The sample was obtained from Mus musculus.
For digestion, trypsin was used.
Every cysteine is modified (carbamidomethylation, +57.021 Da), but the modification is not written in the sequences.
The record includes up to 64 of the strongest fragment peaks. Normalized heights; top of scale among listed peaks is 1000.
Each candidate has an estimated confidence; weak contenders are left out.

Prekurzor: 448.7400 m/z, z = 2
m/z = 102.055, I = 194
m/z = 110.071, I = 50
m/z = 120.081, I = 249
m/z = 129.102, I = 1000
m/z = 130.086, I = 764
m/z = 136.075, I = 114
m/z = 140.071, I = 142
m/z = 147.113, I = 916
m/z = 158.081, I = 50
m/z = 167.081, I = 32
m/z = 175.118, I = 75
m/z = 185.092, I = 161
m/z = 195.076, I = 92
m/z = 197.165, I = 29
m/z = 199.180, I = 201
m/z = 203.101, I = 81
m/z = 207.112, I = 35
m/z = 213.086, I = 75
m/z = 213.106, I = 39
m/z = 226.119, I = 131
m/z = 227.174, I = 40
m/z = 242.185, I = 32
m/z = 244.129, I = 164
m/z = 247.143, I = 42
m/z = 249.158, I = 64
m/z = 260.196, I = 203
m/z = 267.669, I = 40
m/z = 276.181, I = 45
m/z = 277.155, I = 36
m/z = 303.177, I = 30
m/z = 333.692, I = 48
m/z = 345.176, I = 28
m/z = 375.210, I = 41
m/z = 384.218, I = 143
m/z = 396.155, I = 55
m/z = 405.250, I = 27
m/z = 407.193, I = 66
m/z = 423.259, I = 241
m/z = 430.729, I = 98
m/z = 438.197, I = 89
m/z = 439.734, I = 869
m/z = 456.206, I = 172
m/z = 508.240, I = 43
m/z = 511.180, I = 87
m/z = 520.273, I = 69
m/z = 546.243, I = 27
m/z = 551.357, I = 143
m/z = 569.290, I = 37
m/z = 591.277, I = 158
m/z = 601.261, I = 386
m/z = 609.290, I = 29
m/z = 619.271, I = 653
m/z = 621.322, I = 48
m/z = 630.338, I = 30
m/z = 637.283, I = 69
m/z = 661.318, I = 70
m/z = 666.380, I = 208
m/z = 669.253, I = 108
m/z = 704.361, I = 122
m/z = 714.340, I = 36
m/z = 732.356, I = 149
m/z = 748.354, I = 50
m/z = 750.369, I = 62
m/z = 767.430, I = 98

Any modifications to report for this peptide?
Negative.

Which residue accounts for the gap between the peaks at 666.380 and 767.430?
The interval measures 101.050 and matches threonine (T), residue mass 101.048.

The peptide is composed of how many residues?
Number of residues: 7.

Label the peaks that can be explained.
y1 = 147.113, y2 = 260.196, y3 = 423.259, y4 = 551.357, y4²⁺ = 276.181, y5 = 666.380, y5²⁺ = 333.692, y6 = 767.430, y6²⁺ = 384.218, b5 = 637.283, b6 = 750.369, y1-H2O = 129.102, y1-NH3 = 130.086, y2-H2O = 242.185, y3-H2O = 405.250, y4-NH3²⁺ = 267.669, y6-H2O²⁺ = 375.210, b2-H2O = 213.086, b4-H2O = 456.206, b5-H2O = 619.271, b6-H2O = 732.356, a1 = 102.055, a2 = 203.101, a5 = 609.290, prec-H2O²⁺ = 439.734, int DK = 244.129, int YI-CO = 249.158, int YI = 277.155, int TDK = 345.176, int DKY = 407.193, int TDKY = 508.240, int DKYI = 520.273, imm. Y = 136.075

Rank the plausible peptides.
#1 ETDKYIK: secure

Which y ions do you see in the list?
y1, y2, y3, y4, y5 and y6.

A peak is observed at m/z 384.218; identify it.
It is y6²⁺ at m/z 384.218: the last 6 residues (TDKYIK), charge 2+.

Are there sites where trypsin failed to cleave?
1, on the C-terminal side of K4.

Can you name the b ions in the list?
b5 and b6.